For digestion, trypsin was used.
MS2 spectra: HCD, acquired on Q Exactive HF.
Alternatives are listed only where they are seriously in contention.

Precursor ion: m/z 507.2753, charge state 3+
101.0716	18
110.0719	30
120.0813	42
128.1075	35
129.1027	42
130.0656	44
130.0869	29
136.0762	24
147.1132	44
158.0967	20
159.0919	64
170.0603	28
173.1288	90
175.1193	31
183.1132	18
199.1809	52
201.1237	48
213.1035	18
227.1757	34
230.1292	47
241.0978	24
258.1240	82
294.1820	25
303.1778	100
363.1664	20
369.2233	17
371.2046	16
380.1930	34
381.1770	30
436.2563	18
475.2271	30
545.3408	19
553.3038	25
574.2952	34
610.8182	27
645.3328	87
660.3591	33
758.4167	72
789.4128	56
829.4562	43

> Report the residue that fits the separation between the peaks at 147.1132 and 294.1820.
The gap equals 147.0688 and corresponds to phenylalanine (F), which has a residue mass of 147.0684.

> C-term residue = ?
Lysine, i.e. K.

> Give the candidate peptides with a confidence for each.
VTVDGEIVRN(+0.98)AAFK
Probability correct: 95%

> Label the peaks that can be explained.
[(173.13, "a2"), (201.12, "b2"), (147.11, "y1"), (129.10, "y1-18"), (120.08, "imm. F"), (660.36, "y12^2+"), (130.09, "y1-17"), (610.82, "y11^2+"), (294.18, "y2"), (553.30, "y10^2+"), (436.26, "y4"), (183.11, "y3^2+"), (371.20, "internal-VRN(+0.98)")]